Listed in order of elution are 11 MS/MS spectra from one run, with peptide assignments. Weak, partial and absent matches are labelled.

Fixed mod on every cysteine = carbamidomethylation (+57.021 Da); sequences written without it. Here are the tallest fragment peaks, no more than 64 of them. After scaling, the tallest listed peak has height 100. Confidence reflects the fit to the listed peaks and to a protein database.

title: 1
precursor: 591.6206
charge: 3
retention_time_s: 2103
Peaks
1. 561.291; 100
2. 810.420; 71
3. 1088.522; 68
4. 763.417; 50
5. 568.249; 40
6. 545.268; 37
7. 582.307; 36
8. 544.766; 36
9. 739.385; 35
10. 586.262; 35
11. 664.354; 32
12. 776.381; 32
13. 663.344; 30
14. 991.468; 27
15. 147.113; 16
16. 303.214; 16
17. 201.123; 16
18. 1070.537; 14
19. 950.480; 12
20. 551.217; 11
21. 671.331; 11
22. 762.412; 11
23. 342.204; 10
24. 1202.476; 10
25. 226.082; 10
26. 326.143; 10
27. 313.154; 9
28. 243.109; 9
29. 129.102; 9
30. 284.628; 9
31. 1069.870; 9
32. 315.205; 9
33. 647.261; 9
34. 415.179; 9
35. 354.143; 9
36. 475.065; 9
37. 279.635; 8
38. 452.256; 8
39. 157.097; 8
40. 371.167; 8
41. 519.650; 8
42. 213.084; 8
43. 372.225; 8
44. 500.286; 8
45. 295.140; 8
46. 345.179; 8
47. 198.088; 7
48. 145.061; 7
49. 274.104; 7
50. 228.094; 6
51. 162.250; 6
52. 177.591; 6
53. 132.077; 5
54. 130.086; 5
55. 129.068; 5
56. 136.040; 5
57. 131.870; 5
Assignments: y1 at 147.113; y5 at 561.291; y6^2+ at 345.179; y7 at 776.381; y9 at 991.468; y10 at 1088.522; y10^2+ at 544.766; b2 at 243.109; b3 at 371.167; b5 at 586.262; y1-H2O at 129.102; y1-NH3 at 130.086; y6-H2O at 671.331; b2-NH3 at 226.082; b3-NH3 at 354.143; b5-H2O at 568.249; internal TV at 201.123; internal PSQ-H2O at 295.140; internal PSQ at 313.154; y10^2+ 13C at 545.268
Candidates: {"NQQNTVPSQSQPTTDK": "99%"}
Mass error: +3.6 ppm; Protein's organism: Mus musculus; Residues whose order the peaks leave open: N1-Q2, N4-T5, S8-Q9, P12-D15

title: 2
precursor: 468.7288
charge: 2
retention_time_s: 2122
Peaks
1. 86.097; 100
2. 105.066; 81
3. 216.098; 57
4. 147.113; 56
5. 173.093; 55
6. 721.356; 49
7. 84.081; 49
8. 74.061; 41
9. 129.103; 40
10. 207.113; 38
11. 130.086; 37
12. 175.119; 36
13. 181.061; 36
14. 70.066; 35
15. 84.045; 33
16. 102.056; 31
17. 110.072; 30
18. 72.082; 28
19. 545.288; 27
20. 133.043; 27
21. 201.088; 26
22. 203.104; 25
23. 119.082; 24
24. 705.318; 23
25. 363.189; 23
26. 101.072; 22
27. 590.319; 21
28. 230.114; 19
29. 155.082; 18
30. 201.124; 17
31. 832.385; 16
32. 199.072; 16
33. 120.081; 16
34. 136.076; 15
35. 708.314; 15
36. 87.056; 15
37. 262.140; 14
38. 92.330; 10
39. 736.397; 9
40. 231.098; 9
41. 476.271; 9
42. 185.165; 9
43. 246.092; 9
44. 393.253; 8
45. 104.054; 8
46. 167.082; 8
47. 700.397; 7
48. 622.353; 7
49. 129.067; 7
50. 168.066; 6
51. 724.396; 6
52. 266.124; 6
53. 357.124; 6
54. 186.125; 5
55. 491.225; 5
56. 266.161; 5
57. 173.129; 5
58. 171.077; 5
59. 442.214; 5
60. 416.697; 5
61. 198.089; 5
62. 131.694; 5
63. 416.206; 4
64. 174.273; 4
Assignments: y1 at 147.113; y2 at 262.140; y3 at 363.189; y4 at 476.271; y5 at 590.319; y6 at 721.356; b2 at 216.098; y1-H2O at 129.103; y1-NH3 at 130.086; y7-NH3 at 832.385; y7-H2O^2+ at 416.206; y7-NH3^2+ at 416.697; b2-H2O at 198.089; b2-NH3 at 199.072; T immonium at 74.061; Q-NH3 immonium at 84.045; K-NH3 immonium at 84.081; L/I immonium at 86.097; N immonium at 87.056; Q immonium at 101.072; M immonium at 104.054
Candidates: {"SQMNLTDK": "99%"}
Mass error: +5.1 ppm; Protein's organism: Mus musculus; Residues whose order the peaks leave open: S1-Q2

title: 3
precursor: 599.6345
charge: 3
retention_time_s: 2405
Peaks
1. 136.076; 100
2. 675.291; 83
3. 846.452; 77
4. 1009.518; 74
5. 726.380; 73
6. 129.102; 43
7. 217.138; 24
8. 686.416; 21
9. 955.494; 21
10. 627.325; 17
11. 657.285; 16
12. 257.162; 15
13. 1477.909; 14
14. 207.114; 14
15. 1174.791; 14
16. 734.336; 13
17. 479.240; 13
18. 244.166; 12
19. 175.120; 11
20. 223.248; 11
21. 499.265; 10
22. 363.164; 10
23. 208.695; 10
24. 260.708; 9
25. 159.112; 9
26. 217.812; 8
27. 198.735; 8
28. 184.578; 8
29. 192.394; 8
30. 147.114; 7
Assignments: y1 at 147.114; y2 at 244.166; y6 at 686.416; y7 at 846.452; y8 at 1009.518; b6 at 675.291; y1-H2O at 129.102; b6-H2O at 657.285; internal QK at 257.162; Y immonium at 136.076
Candidates: {"KEDSNTIYCSVQKPK": "90%"}
Mass error: +2.3 ppm; Protein's organism: Mus musculus; Residues whose order the peaks leave open: K1-T6, S10-K13

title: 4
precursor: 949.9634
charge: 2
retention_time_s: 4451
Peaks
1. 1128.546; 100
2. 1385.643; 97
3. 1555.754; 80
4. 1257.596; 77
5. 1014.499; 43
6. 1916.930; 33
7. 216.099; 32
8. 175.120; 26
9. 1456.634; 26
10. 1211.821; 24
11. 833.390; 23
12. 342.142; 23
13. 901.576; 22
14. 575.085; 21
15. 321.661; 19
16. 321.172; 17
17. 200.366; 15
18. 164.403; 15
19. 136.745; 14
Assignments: y1 at 175.120; y9 at 1014.499; y10 at 1128.546; y11 at 1257.596; y12 at 1385.643; y14 at 1555.754; b2 at 216.099
Candidates: {"SQQGLQENSSGQSFFVR": "90%"}
Mass error: +10.7 ppm; Protein's organism: Mus musculus; Residues whose order the peaks leave open: S1-Q2, G4-L5, S9-V16

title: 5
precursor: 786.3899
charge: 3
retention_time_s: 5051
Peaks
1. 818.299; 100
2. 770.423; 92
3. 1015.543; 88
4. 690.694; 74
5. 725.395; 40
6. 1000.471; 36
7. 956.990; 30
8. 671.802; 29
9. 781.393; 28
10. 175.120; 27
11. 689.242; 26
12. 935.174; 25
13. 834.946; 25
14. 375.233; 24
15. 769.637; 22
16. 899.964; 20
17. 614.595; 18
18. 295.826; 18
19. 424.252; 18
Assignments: y1 at 175.120; y3 at 375.233; y9 at 1015.543; y14^2+ at 770.423; y15^2+ at 834.946; y17^2+ at 956.990; b6 at 818.299; b11^2+ at 671.802
Candidates: {"(+42.01)-MDRDEEPLSARPALETESLR": "90%"}
Mass error: +6.4 ppm; Protein's organism: Mus musculus; Residues whose order the peaks leave open: M1-R3, D4-E5, P7-R11, P12-E17, S18-L19

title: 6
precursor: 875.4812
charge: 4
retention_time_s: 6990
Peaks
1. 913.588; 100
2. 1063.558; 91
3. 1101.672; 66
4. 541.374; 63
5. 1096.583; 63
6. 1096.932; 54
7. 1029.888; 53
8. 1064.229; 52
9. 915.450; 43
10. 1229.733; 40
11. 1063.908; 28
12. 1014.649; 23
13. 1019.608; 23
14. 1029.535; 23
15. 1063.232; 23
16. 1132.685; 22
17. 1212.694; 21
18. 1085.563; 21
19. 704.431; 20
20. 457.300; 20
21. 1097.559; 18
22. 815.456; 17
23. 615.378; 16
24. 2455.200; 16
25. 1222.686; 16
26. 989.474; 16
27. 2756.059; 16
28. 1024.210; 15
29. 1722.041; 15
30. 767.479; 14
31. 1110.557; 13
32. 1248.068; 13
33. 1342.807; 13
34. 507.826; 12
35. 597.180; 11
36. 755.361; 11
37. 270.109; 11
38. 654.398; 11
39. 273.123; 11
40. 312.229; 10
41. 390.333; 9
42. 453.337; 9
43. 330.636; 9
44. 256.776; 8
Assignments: y5 at 541.374; y8 at 913.588; y8^2+ at 457.300; y9 at 1014.649; y9^2+ at 507.826; y10 at 1101.672; y11 at 1229.733; y11^2+ at 615.378; y12 at 1342.807; y22^2+ at 1222.686; y22^3+ at 815.456; y28^3+ at 1029.535; y29^3+ at 1063.232; b3 at 312.229; y11-NH3 at 1212.694; internal TGN at 273.123; internal PFKPLA at 654.398
Candidates: {"IVVTGNNEDISFSRPADLDLIQSTPFKPLALK": "90%"}
Mass error: +5.3 ppm; Protein's organism: Mus musculus; Residues whose order the peaks leave open: I1-V3, G5-I10, S11-L20, P25-K27, P28-K32

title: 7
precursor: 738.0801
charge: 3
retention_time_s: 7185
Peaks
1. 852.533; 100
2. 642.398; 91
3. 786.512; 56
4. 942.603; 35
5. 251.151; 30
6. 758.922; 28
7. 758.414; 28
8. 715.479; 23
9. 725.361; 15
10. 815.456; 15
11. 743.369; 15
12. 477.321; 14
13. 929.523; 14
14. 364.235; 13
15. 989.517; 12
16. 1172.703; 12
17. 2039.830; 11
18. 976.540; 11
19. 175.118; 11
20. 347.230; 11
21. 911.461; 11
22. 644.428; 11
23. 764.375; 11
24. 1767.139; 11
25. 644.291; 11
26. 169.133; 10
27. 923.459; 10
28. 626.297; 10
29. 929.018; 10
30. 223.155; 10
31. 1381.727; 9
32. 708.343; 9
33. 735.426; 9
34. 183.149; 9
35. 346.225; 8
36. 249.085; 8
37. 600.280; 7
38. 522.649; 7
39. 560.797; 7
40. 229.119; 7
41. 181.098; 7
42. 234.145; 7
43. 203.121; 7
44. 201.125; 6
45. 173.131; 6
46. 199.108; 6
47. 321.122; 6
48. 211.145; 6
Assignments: y2 at 234.145; y3 at 347.230; y6 at 644.428; y7 at 715.479; y8 at 786.512; y10 at 942.603; y12 at 1172.703; y15^2+ at 735.426; b7 at 644.291; b8 at 743.369; b7-H2O at 626.297; b8-H2O at 725.361; b10-H2O at 923.459
Candidates: {"AASQGTQVPTVTEGVAAALLLSK": "90%"}
Mass error: +3.3 ppm; Protein's organism: Mus musculus; Residues whose order the peaks leave open: A1-Q7, P9-V11, T12-E13, G14-V15, A18-L20, S22-K23

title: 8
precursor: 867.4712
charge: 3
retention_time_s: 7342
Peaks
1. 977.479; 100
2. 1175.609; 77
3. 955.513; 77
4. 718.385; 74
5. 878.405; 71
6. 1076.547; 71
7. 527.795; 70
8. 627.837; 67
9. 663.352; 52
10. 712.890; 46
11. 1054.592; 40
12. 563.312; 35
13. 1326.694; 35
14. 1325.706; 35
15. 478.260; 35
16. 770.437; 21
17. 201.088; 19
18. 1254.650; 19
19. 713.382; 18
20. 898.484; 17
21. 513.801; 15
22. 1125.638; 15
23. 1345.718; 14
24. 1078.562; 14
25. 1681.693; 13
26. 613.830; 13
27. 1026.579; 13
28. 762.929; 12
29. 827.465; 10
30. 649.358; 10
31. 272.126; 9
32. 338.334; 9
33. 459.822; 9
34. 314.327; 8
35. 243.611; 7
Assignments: y6 at 718.385; y7 at 878.405; y8 at 977.479; y9 at 1076.547; y10 at 1175.609; y12 at 1345.718; b7 at 770.437; b8 at 827.465; b9 at 898.484; b10 at 955.513; b10^2+ at 478.260; b11 at 1054.592; b11^2+ at 527.795; b12 at 1125.638; b12^2+ at 563.312; b13 at 1254.650; b13^2+ at 627.837; b14 at 1325.706; b14^2+ at 663.352; b15^2+ at 712.890; internal AE at 201.088; internal AEA at 272.126
Candidates: {"RGLLCGLGAGVAEAVVVVCPMETIK selected as M+1": "90%"}
Residues whose order the peaks leave open: R1-L7, P20-K25

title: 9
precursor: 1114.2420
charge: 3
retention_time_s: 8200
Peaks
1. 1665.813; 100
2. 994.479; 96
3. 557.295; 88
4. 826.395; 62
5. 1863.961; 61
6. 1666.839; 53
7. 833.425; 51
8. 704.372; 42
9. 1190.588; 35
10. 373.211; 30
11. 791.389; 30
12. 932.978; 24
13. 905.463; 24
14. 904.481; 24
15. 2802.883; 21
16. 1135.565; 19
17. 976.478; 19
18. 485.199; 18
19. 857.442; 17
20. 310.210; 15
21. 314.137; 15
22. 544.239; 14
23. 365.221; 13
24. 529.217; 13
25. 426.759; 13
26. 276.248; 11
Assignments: y3 at 373.211; y5 at 557.295; y6 at 704.372; y7 at 791.389; y8 at 904.481; y15 at 1665.813; y15^2+ at 833.425; y17 at 1863.961; b8 at 826.395; b10 at 994.479; b12 at 1190.588; y10-NH3 at 1135.565; b10-H2O at 976.478; internal PTD at 314.137; internal PAPV at 365.221; internal PNSGE at 485.199
Candidates: {"ILDPNSGEPAPVLSSPTPTDLSTFLSFPSPEK": "90%"}
Mass error: +8.4 ppm; Protein's organism: Mus musculus; Residues whose order the peaks leave open: I1-E8, P9-A10, P11-V12, L13-S15, P16-T17, P18-F24, P28-S29, P30-K32

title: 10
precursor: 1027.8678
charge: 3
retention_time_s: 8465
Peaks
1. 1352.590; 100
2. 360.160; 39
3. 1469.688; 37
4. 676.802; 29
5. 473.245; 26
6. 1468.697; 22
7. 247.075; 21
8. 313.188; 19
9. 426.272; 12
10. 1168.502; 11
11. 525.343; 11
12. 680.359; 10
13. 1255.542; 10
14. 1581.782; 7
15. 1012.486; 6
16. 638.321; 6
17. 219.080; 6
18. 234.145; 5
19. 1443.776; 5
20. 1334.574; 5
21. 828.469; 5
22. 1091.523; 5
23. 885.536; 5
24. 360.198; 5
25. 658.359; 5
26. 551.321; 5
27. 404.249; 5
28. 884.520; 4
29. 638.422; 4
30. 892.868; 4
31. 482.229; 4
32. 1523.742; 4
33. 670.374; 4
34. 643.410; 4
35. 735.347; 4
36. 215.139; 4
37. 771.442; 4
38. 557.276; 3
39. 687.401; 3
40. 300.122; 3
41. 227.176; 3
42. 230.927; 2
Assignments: y2 at 234.145; y4 at 404.249; y5 at 551.321; y6 at 680.359; y10 at 1168.502; y11 at 1255.542; y12 at 1352.590; y12^2+ at 676.802; b3 at 313.188; b4 at 426.272; b5 at 525.343; b6 at 638.422; y12-H2O at 1334.574; b8-H2O at 884.520; internal LT at 215.139; internal IL at 227.176; internal PSD at 300.122; internal PLIGNY at 658.359
Candidates: {"AQILVLTYPLIGNYGIPSDEEDEFGLSK": "90%"}
Mass error: +7.2 ppm; Protein's organism: Mus musculus; Residues whose order the peaks leave open: A1-I3, T7-I16, D19-D22, G25-L26, S27-K28

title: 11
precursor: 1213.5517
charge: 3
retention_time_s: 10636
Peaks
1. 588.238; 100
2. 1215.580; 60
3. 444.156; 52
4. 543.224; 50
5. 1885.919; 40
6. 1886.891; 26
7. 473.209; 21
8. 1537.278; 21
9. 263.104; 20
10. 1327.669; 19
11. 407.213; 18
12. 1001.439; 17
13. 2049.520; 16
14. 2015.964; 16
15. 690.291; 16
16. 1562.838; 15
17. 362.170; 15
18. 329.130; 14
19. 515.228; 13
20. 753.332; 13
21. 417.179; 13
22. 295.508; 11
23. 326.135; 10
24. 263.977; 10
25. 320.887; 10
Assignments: y3 at 407.213; y11 at 1327.669; y17 at 1885.919; b3 at 326.135; b4 at 473.209; b5 at 588.238; internal PAC at 329.130; internal PGFD at 417.179
Candidates: {"(-17.03)-QDVFDFPACDVFTVEPGFDAALGQYLCSVTMR": "60%"}

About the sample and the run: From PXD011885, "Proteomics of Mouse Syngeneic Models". Taxonomy: Mus musculus. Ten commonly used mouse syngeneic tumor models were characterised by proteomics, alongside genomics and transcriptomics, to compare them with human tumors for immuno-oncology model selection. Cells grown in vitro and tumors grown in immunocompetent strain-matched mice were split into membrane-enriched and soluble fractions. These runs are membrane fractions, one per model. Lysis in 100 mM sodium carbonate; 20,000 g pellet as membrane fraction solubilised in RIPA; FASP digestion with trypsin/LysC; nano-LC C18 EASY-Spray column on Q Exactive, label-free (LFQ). The protease used was trypsin. The instrument was Q Exactive, and the fragmentation method was HCD.